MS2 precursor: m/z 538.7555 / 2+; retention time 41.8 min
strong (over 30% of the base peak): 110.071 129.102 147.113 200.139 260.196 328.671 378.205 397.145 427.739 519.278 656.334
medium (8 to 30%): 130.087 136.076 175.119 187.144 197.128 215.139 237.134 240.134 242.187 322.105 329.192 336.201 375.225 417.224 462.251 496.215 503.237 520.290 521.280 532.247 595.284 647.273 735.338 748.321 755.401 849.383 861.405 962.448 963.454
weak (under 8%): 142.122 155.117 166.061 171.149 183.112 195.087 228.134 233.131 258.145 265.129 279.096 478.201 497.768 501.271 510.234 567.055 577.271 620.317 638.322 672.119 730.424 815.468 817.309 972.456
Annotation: [(147.113, "y1"), (260.196, "y2"), (375.225, "y3"), (462.251, "y4"), (519.278, "y5"), (656.334, "y6"), (328.671, "y6^2"), (755.401, "y7"), (378.205, "y7^2"), (427.739, "y8^2"), (503.237, "y9^2"), (322.105, "b3"), (817.309, "b8"), (129.102, "y1-18"), (130.087, "y1-17"), (242.187, "y2-18"), (501.271, "y5-18"), (638.322, "y6-18"), (195.087, "internal HG"), (237.134, "internal VH"), (336.201, "internal VVH"), (397.145, "internal HGSD"), (110.071, "immonium H")]
Likeliest peptide: AC(+47.98)VVHGSDLK (very likely)
Mods: trioxidation on C2
Elemental formula: C43H73N13O17S
Neutral mass: 1075.496 Da
Stretches of unproven order: none

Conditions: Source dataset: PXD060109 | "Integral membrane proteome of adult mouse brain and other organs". Sample organism: Mus musculus. Peptides were generated by digestion with trypsin.